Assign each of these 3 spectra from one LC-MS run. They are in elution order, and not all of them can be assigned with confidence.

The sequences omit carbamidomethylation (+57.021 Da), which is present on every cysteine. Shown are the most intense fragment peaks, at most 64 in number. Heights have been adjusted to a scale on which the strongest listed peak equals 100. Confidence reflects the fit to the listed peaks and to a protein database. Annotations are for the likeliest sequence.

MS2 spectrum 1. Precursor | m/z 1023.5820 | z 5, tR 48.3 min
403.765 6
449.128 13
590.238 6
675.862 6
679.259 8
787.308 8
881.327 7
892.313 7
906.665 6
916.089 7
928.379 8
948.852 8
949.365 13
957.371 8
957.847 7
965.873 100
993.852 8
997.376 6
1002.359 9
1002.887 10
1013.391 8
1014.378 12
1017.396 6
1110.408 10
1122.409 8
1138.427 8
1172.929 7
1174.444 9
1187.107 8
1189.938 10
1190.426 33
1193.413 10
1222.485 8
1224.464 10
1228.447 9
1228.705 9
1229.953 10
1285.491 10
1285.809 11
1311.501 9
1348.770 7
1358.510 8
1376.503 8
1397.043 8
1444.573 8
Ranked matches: no peptide assigned

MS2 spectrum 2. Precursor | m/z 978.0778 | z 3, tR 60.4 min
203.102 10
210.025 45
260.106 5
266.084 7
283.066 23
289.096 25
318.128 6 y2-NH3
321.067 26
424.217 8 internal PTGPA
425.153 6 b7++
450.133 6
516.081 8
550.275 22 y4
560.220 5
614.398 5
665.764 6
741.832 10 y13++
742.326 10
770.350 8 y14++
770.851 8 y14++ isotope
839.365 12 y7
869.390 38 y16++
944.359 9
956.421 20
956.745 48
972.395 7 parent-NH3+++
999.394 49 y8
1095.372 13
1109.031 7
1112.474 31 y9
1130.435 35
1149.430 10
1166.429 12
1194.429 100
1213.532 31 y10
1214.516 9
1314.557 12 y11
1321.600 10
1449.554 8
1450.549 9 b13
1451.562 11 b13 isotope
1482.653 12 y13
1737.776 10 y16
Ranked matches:
#1 (+42.01)-DCCASRGCSVPTGPATTICSSDKSCR | probable
Bonds covered: 10 of 25
Protein match: Keratin-associated protein 3-3 (KRTAP3-3, Q9BYR6)
Stretches of unproven order: D1-G7, C8-V10, P11-T12, P14-A15, S20-D22, K23-R26

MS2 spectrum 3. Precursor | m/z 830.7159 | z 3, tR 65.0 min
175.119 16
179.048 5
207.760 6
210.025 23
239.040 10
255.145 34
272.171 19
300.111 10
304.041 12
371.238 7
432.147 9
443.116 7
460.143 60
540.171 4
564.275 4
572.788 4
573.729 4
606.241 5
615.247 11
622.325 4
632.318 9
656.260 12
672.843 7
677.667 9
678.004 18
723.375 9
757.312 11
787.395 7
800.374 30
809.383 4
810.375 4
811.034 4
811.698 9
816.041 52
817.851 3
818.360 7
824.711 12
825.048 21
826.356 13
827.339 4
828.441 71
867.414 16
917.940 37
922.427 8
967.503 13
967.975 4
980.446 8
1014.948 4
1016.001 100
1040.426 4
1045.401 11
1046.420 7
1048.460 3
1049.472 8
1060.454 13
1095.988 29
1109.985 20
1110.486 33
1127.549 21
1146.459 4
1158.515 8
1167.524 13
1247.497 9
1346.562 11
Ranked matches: no reliable match

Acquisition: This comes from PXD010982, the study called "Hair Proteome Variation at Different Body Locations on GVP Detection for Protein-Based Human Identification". The analysed material came from Homo sapiens. Single hairs solubilised by ultrasonication in DTT/ammonium bicarbonate/sodium dodecanoate, alkylated, detergent removed by ethyl acetate extraction, spin-filter concentrated, trypsin digested; nano-LC C18 107-min gradient, Q Exactive Plus, positive mode, data-dependent top-10 HCD. Recorded for this sample: material: hair. Proteolytic enzyme: trypsin. MS2 fragmentation method: HCD.